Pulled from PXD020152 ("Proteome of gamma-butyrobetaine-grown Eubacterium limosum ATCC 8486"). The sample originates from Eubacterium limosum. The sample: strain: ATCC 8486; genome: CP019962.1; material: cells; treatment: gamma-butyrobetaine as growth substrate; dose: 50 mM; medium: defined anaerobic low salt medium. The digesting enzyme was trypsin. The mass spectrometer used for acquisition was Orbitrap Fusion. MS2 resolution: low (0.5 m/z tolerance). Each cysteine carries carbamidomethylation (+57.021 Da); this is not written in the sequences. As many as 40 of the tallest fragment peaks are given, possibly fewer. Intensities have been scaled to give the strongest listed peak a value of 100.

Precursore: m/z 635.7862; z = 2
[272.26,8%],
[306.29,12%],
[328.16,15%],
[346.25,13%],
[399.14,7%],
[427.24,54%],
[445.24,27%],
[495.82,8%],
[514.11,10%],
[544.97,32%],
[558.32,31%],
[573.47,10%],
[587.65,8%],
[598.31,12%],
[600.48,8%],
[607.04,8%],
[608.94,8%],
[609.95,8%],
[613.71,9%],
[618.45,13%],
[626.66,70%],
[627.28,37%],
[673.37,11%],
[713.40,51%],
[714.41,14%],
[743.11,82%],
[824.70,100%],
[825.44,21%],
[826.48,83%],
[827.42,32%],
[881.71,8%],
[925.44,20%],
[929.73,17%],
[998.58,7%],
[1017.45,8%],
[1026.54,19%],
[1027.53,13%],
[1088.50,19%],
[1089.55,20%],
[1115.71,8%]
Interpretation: DETVIDYEMR - confident, 99%
PTMs: none | Elemental formula: C53H83N13O21S | Calculated mass: 1269.5547 Da | Precursor error: +2.5 ppm | Taxon: Eubacterium limosum
Fragment matches: 306.29 is y2; 328.16 is b3-H2O; 346.25 is b3; 427.24 is b4-H2O; 445.24 is b4; 514.11 is y8(2+); 558.32 is b5; 598.31 is y4; 626.66 is parent-H2O(2+); 673.37 is b6; 713.40 is y5; 714.41 is y5 iso1; 826.48 is y6; 827.42 is y6 iso1; 925.44 is y7; 1026.54 is y8; 1027.53 is y8 iso1